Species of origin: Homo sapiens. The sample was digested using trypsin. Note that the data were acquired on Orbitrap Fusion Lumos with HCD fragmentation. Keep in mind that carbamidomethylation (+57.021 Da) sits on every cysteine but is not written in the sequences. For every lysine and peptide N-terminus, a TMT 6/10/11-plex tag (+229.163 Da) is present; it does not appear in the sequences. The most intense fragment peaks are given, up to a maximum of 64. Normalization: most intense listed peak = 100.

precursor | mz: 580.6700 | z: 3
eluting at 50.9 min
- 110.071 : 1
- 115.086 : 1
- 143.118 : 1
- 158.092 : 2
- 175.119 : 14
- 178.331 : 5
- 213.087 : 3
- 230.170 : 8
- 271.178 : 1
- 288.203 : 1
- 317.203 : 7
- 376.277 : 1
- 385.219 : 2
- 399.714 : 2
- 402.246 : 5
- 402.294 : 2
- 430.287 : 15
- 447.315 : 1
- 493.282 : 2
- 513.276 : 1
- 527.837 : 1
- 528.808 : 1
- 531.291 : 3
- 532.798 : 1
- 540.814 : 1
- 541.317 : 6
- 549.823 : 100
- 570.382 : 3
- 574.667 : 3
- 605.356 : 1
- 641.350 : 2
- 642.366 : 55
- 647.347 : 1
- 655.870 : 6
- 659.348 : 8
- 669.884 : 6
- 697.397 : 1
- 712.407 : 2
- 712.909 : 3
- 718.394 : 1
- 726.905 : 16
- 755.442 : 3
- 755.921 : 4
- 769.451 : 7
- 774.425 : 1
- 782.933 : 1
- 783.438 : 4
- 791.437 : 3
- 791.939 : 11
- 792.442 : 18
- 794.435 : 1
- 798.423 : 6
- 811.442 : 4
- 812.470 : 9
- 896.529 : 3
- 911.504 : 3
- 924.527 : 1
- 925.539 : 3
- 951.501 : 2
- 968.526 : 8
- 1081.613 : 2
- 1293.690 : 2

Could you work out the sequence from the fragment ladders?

With m/z 580.6700 and charge 3+, the precursor has a neutral mass of 1738.988 Da.

y-ion ladder, read starting at the C-terminus, from H2O plus a proton (19.018):
y1 175.119: +156.101 = R
y2 288.203: +113.084 = L/I
y3 402.246: +114.043 = N
y4 531.291: +129.045 = E
y5 659.348: +128.057 = Q
From the final y ion to the whole peptide (MH+): 1080.65 = residues not identified by this step

Beginning at a proton (1.007), read the b ions from the N-terminus:
b1 317.203: +316.196 = S with the terminal +229.16
b2 430.287: +113.084 = L/I
b4 642.366: +212.079 = a gap that may be D + P (this step gives no order)
b5 755.442: +113.076 = L/I
b6 812.470: +57.028 = G

Given the precursor mass, the b ion at 812.470 and the y ion at 659.348 break bonds that are 269.18 apart: a gap that may be L/I + R (this step gives no order)

These singly charged ions give only part of the sequence: SL{212.079}LG{269.18}QENLR. Any L could be I.

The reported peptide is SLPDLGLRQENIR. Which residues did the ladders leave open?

212.079 = PD (calculated 212.080)
269.18 = LR (calculated 269.185)
Calculated mass 1738.989 Da; observed 1738.988 Da.

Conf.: 0.99
Interpreted peaks: y1-NH3 (158.092); y1 (175.119); internal-PD (213.087); intact tag (230.170); y2-NH3 (271.178); y2 (288.203); b1 (317.203); y3-NH3 (385.219); y6-NH3 2+ (399.714); y3 (402.246); a2 (402.294); b2 (430.287); y8 2+ (493.282); y4-H2O (513.276); y4 (531.291); y9-H2O 2+ (540.814); y9-NH3 2+ (541.317); y9 2+ (549.823); prec-H2O 3+ (574.667); b9 2+ (605.356); b4 (642.366); y11-NH3 2+ (647.347); y11 2+ (655.870); y5 (659.348); b10 2+ (669.884); y12 2+ (712.407); y12 2+ isotope (712.909); b11-NH3 2+ (718.394); b11 2+ (726.905); b5 (755.442); b12 2+ (783.438); y6-NH3 (798.423); b6 (812.470); y7-NH3 (911.504); y8-NH3 (968.526); y9-NH3 (1081.613); y11-NH3 (1293.690)